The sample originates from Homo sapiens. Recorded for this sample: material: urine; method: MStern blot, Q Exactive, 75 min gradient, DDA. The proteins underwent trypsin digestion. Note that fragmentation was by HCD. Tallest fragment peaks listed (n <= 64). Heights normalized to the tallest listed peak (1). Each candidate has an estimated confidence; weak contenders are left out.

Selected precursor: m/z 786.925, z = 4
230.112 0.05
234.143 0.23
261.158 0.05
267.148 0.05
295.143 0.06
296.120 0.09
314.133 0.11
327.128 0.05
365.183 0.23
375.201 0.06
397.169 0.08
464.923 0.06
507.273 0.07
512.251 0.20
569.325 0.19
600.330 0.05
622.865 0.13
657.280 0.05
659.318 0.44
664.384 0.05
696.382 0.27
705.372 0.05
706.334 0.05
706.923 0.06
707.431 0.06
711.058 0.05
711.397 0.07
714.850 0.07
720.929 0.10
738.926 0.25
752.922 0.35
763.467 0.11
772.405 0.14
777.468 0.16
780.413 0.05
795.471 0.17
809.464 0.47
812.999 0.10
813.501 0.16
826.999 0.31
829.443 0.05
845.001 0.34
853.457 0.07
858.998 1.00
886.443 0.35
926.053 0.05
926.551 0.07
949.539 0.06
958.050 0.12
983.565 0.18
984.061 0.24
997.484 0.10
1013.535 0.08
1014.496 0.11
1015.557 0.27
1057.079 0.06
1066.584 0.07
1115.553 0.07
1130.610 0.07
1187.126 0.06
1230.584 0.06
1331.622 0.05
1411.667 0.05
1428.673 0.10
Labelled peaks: y2 (234.143) | y3 (365.183) | y4 (512.251) | y5 (659.318) | y6 (772.405) | y7 (886.443) | y8 (1014.496) | y9 (1115.553) | y10 (1230.584) | y11 (1331.622) | y12 (1428.673) | b10²⁺ (622.865) | b11²⁺ (696.382) | b12²⁺ (752.922) | b13²⁺ (809.464) | b14²⁺ (858.998) | b16²⁺ (958.050) | b17²⁺ (1015.557) | b18³⁺ (711.058) | b20²⁺ (1187.126) | y8-NH3 (997.484) | y12-NH3²⁺ (706.334) | b16-NH3²⁺ (949.539) | b18-H2O²⁺ (1057.079) | internal TQ (230.112) | internal FL (261.158) | internal FF-CO (267.148) | internal FF (295.143) | internal PTD-H2O (296.120) | internal PTD (314.133) | internal NIF (375.201) | internal PTDTQN (657.280) | b18³⁺ iso1 (711.397)
First choice: TIVRFNRPFLM[+15.9949]IIVPTDTQNIFFMSK (prob. 99%)
Cleavages seen: 15 of 25 | Species: Homo sapiens | Observed mass: 3143.671 Da | Residues the ladder does not order: T1-L10, S25-K26